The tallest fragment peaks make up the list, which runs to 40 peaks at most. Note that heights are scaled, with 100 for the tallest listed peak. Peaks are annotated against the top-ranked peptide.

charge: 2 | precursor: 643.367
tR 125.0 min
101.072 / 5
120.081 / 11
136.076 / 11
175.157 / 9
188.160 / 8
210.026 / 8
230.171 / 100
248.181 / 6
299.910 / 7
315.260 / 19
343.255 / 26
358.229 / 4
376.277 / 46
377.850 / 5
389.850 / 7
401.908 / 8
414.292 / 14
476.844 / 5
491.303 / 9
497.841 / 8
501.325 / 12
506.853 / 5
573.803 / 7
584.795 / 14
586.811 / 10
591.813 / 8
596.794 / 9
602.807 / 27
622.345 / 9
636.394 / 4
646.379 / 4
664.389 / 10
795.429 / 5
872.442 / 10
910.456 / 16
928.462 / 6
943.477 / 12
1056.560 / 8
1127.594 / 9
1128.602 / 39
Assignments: 376.277: y1 +K[TMT6plex]; 491.303: y2 +D; 622.345: y3 +M; 872.442: y5 +SY; 943.477: y6 +A; 343.255: b1 +[TMT6plex]-L; 414.292: b2 +A; 501.325: b3 +S; 664.389: b4 +Y; 795.429: b5 +M; 910.456: b6 +D; 646.379: b4-H2O; 315.260: a1; 636.394: a4; 136.076: Y immonium; 230.171: whole tag
Interpretation: [TMT6plex]-LASYMDK[TMT6plex] (0.99)
PTMs: a TMT 6/10/11-plex tag on the N-terminus and a TMT 6/10/11-plex tag on K7 | Bond coverage: 6 of 6 | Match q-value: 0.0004 | Protein match: Keratin, type I cytoskeletal 10 (Krt10, P02535) | Species: Mus musculus | Measured neutral mass: 1284.719 Da | Residues whose order the peaks leave open: none

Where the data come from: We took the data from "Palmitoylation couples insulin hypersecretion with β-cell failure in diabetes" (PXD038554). The sample originates from Mus musculus. The sample: material: pancreatic islets; extract: acyl-RAC palmitoylated protein enrichment. Digest: trypsin. Mass spectrometer used: Q Exactive HF.